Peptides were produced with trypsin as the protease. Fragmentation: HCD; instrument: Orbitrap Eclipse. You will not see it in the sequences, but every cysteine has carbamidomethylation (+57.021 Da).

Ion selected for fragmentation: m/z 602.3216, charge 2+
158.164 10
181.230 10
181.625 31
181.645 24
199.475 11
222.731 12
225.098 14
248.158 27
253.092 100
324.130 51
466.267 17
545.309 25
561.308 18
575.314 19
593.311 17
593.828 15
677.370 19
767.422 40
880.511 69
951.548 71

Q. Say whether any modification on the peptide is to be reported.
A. Negative.

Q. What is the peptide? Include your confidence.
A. DHALSLTAFTK
Conf.: confident, 99%

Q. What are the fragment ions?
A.
m/z 253.092: b2+
m/z 951.548: y9+
m/z 880.511: y8+
m/z 324.130: b3+
m/z 767.422: y7+
m/z 248.158: y2+
m/z 593.311: p-H2O++
m/z 466.267: y4+
m/z 225.098: a2+

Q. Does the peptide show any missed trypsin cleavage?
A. The peptide contains none.

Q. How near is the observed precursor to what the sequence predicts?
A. Theoretical m/z = 602.3220, thus error = -0.7 ppm.

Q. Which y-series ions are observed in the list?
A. y2, y4, y7, y8 and y9.

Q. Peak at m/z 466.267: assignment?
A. Ion y4+ is the peak at m/z 466.267: the last 4 residues (AFTK), charge 1+.